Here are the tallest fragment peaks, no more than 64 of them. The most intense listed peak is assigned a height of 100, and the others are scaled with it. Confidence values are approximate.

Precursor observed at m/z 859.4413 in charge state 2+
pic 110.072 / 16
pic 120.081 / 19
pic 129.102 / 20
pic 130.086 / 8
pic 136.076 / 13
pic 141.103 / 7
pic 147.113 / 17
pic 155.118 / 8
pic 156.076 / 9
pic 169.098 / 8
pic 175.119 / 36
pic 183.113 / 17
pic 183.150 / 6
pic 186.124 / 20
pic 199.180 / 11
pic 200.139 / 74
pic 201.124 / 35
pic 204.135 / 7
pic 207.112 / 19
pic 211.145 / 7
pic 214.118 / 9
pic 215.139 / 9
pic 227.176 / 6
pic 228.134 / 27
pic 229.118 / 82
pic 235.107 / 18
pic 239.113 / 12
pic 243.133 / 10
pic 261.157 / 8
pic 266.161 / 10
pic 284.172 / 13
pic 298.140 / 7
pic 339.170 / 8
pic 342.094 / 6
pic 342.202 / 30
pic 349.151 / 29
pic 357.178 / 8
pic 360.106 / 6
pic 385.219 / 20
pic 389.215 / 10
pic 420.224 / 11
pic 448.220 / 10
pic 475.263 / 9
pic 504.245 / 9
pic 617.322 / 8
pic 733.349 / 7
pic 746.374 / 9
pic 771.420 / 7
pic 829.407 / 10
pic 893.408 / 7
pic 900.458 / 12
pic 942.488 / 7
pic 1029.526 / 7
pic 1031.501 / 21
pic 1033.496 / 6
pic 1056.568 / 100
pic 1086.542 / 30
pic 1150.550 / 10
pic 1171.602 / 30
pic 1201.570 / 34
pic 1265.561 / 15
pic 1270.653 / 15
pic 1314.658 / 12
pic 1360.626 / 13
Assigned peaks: 175.119 (y(1) +R), 475.263 (y(4) +SVN), 733.349 (y(6) +EE), 1056.568 (y(9) +PLI), 1171.602 (y(10) +D), 1270.653 (y(11) +V), 235.107 (b(2) +SF), 349.151 (b(3) +N), 448.220 (b(4) +V), 829.407 (y(7)-NH3), 942.488 (y(8)-NH3), 207.112 (a(2)), 420.224 (a(4)), 120.081 (immonium F)
Peptide call: SFNVVDPLIEESVNR
Conf.: high
Alternatives: none
Modified residues: none; Precursor mass error: -0.1 ppm; Explained intensity: 30%; Cleavages seen: 8 of 14; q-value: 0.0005; Source protein: Uncharacterized protein LOC118265891 (LOC118265891, A0A9R0CZG2); Position in protein: 25-39; Organism: Spodoptera frugiperda

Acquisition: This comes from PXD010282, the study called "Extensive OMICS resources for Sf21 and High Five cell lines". Species in the dataset: Spodoptera frugiperda and Trichoplusia ni. Sample details: strain: Sf21; material: cells; extract: tryptic peptides, high pH reversed-phase prefractionated; method: MaxQuant Andromeda peak list, HCD FTMS. Proteolytic enzyme: trypsin. The peak lists were processed by MaxQuant, which moves fragments of known charge to their 1+ m/z.